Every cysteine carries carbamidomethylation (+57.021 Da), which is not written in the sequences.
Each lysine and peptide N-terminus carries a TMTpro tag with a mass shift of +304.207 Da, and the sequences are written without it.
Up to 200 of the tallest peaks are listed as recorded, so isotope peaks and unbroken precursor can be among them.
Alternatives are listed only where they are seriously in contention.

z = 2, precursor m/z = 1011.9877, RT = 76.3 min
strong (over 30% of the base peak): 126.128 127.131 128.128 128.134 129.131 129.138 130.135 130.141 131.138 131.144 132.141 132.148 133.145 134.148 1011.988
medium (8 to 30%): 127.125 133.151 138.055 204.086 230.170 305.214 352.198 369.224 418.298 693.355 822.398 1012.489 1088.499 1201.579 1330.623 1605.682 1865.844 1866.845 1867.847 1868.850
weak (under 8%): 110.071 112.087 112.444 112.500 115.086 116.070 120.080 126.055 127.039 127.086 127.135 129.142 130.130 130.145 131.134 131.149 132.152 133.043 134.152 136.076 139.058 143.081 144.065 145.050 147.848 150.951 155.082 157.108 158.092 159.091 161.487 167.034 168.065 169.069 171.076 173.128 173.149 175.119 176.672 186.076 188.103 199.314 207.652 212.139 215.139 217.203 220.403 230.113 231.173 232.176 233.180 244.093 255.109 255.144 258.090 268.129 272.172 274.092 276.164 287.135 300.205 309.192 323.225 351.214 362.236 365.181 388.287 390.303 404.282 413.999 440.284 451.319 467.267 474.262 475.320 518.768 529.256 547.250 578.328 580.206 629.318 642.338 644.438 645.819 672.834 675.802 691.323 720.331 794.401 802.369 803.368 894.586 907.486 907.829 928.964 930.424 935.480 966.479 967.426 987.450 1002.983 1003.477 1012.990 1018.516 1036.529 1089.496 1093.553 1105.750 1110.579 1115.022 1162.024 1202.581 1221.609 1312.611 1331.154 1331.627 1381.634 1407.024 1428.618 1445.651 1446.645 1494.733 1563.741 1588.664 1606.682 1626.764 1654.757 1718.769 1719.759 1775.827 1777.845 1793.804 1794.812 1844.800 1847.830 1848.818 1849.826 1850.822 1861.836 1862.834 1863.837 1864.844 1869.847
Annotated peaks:
112.087 → imm. R-NH3
126.128 → reporter
127.125 → reporter
127.131 → reporter
127.135 → reporter
128.128 → reporter
128.134 → reporter
129.131 → reporter
129.138 → reporter
129.142 → reporter
130.130 → reporter
130.135 → reporter
130.141 → reporter
130.145 → reporter
131.134 → reporter
131.138 → reporter
131.144 → reporter
131.149 → reporter
132.141 → reporter
132.148 → reporter
132.152 → reporter
133.043 → imm. C(cam)
133.145 → reporter
133.151 → reporter
134.148 → reporter
134.152 → reporter
157.108 → y1-H2O
158.092 → y1-NH3
175.119 → y1
215.139 → internal LT
255.144 → y2-NH3
258.090 → internal CP
272.172 → y2
287.135 → internal TGQ
305.214 → intact tag
351.214 → y3-H2O
352.198 → y3-NH3
369.224 → y3
390.303 → a1
418.298 → b1
529.256 → y4
578.328 → b2
642.338 → y5
693.355 → b3
794.401 → a4
802.369 → y6
803.368 → y6 isotope
822.398 → b4
907.486 → a5
930.424 → y7
935.480 → b5
987.450 → y8
1002.983 → p-H2O^2
1003.477 → p-H2O^2 isotope
1011.988 → p^2
1012.489 → p^2 isotope
1012.990 → p^2 2nd isotope
1018.516 → b6-H2O
1036.529 → b6
1088.499 → y9
1089.496 → y9 isotope
1093.553 → b7
1201.579 → y10
1202.581 → y10 isotope
1221.609 → b8
1312.611 → y11-H2O
1330.623 → y11
1331.627 → y11 isotope
1381.634 → b9
1428.618 → y12-NH3
1445.651 → y12
1446.645 → y12 isotope
1494.733 → b10
1588.664 → y13-NH3
1605.682 → y13
1606.682 → y13 isotope
1626.764 → a11
1654.757 → b11
Candidates: {"LCDELTGQCICPPR": 0.99}
Modifications: only the fixed ones
Monoisotopic mass: 2021.9657 Da
Error: -2.4 ppm
Explained intensity: 78%
Bond coverage: 13 of 13
Protein: Laminin subunit alpha-5 (LAMA5, O15230)

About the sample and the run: The sample under study is from Homo sapiens. The protease used was trypsin. The fragmentation method was HCD, and the measurements were made on Orbitrap Exploris 480.